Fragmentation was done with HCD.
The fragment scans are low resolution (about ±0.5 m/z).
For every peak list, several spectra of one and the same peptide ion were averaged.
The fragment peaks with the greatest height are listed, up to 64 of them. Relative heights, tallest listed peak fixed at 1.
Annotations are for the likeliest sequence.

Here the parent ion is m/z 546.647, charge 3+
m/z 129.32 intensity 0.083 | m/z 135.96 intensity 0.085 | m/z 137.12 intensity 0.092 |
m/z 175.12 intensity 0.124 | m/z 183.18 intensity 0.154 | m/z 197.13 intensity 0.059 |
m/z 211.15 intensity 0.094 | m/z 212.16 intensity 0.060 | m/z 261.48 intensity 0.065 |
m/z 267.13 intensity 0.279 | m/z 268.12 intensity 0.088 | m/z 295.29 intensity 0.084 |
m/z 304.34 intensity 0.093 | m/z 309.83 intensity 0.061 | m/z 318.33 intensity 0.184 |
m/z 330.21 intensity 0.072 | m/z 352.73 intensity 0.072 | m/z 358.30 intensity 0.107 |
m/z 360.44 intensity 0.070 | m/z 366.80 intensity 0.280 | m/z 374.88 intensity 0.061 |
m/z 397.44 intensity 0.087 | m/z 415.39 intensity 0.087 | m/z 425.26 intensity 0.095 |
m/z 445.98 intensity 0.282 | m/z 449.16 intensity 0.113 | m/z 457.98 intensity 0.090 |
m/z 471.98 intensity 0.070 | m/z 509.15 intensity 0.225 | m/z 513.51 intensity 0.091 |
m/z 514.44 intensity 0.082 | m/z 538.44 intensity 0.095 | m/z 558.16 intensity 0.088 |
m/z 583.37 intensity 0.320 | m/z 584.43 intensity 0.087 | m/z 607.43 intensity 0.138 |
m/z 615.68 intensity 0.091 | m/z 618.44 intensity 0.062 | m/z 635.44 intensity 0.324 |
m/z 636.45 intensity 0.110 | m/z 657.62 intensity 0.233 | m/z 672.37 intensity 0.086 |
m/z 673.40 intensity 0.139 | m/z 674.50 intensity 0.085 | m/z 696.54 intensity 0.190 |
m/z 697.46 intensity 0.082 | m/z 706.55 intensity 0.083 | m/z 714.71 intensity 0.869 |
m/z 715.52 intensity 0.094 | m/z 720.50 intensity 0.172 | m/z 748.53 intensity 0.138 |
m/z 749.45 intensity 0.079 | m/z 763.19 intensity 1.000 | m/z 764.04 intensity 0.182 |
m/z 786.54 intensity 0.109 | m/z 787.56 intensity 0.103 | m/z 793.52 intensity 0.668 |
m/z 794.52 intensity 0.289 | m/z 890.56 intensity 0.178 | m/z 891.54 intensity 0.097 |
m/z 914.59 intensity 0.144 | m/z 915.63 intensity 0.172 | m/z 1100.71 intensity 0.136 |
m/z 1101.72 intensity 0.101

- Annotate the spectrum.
  763.19 [y13²⁺]; 714.71 [y12²⁺]; 793.52 [y6]; 635.44 [b6]; 583.37 [y4]; 794.52 [y6+i]; 445.98 [y7²⁺]; 657.62 [y11²⁺]; 696.54 [y5]; 318.33 [b6²⁺]; 890.56 [y7]; 183.18 [a2]; 748.53 [b7]; 607.43 [a6]; 1100.71 [y9]; 175.12 [y1]; 636.45 [b6+i]; 1101.72 [y9+i]; 891.54 [y7+i]; 538.44 [b5]; 211.15 [b2]; 397.44 [y6²⁺]; 584.43 [y4+i]; 697.46 [y5+i]; 749.45 [b7+i]; 471.98 [b9²⁺]; 618.44 [b6-NH3]; 374.88 [b7²⁺]

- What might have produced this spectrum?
  LPNGRPLPPLFNFR (confidence 99%)